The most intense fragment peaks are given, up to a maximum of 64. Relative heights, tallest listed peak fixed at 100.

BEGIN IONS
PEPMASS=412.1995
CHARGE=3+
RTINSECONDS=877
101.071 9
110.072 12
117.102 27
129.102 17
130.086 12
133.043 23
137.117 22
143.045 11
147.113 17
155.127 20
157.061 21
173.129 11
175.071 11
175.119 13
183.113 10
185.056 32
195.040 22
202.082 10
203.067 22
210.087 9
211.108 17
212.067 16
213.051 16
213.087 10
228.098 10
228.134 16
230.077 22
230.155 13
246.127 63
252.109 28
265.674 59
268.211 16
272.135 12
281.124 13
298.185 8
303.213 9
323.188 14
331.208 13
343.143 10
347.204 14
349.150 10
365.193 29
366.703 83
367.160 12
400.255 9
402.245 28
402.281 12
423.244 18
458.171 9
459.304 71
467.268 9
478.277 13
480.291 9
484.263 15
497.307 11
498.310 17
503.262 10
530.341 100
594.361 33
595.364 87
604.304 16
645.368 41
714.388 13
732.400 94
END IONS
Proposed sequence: DNC(cam)LSDAGVRK (99%)
Calculated monoisotopic mass: 1233.5772 Da | Error: -0.4 ppm | Taxon: Homo sapiens | Precursor neutral mass: 1233.577 Da | Stretches of unproven order: D1-N2
Matched peaks: 147.113 is y1 +K, 303.213 is y2 +R, 402.281 is y3 +V, 459.304 is y4 +G, 230.155 is y4++, 530.341 is y5 +A, 265.674 is y5++, 645.368 is y6 +D, 323.188 is y6++, 732.400 is y7 +S, 366.703 is y7++, 423.244 is y8++ +L, 503.262 is y9++ +C(cam), 230.077 is b2 +DN, 129.102 is y1-H2O, 130.086 is y1-NH3, 714.388 is y7-H2O, 212.067 is b2-H2O, 213.051 is b2-NH3, 202.082 is a2, 175.071 is int SD-CO, 185.056 is int SD-H2O, 203.067 is int SD, 228.134 is int AGV, 133.043 is Imm-C(cam)
Probable co-eluting peptide: NHIILQENAQHATR (4+), giving 175.119 is y1, 252.109 is b2, 347.204 is y3, 365.193 is b3, 478.277 is b4, 484.263 is y4

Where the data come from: Species of origin: Homo sapiens. Proteins were digested with trypsin. Ion dissociation was performed by HCD.